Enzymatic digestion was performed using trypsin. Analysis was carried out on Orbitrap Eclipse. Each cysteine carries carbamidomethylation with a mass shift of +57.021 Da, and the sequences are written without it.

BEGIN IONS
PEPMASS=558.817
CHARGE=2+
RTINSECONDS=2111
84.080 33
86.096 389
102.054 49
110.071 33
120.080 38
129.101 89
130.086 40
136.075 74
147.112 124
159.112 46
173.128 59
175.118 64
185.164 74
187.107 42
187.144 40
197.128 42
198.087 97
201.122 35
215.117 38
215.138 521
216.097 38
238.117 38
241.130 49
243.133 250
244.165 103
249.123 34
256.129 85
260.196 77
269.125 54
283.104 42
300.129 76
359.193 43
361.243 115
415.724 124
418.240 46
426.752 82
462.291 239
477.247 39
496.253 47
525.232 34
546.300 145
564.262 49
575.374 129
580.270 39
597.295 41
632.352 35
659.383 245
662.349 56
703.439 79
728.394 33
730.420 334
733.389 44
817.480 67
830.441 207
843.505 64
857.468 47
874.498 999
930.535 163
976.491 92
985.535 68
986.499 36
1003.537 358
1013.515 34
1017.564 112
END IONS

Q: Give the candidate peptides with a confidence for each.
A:
#1 LEGNQITTLK, 99%

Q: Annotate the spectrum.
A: 84.080 -> imm. K-NH3, 86.096 -> imm. L/I, 102.054 -> imm. E, 129.101 -> y1-H2O, 130.086 -> y1-NH3, 147.112 -> y1, 215.138 -> a2, 243.133 -> b2, 260.196 -> y2, 300.129 -> int. GNQ, 361.243 -> y3, 462.291 -> y4, 525.232 -> b5-NH3, 575.374 -> y5, 703.439 -> y6, 817.480 -> y7, 857.468 -> y8-NH3, 874.498 -> y8, 985.535 -> y9-H2O, 1003.537 -> y9
Probable second peptide in the scan: VSSLALQTAAR (2+, m/z 558.82): 175.118 -> y1, 187.107 -> b2, 418.240 -> y4, 546.300 -> y5, 659.383 -> y6, 730.420 -> y7, 843.505 -> y8, 930.535 -> y9, 1017.564 -> y10